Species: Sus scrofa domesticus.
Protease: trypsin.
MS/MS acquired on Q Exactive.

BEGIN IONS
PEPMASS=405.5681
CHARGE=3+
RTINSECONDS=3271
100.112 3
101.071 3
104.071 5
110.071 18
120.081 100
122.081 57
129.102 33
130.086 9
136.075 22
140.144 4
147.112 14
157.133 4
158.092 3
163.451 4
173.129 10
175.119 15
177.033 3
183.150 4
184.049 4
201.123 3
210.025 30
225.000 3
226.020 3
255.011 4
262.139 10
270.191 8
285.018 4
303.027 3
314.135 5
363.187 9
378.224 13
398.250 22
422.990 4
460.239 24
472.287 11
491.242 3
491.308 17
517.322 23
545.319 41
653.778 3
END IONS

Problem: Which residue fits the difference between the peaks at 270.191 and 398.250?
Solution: A difference of 128.059 is observed; it matches glutamine (Q), residue mass 128.059.

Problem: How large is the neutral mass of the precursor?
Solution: The m/z less the proton mass (1.00728), all multiplied by 3, is 1213.682 Da.

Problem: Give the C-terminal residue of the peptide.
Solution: It is lysine (K).

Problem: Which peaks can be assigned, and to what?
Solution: y(1) +K (147.11), y(2) +D (262.14), y(3) +T (363.19), y(4) +P (460.24), b(2) +RL (270.19), b(3) +Q (398.25), b(4) +F (545.32), y(1)-H2O (129.10), y(1)-NH3 (130.09), a(4) (517.32), int PTD (314.14), immonium Q (101.07), immonium F (120.08)

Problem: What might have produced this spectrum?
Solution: RLQFPLPTDK (very strong, 99%)

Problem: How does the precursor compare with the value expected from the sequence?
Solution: The m/z should be 405.5679 in theory, so the error is +0.5 ppm.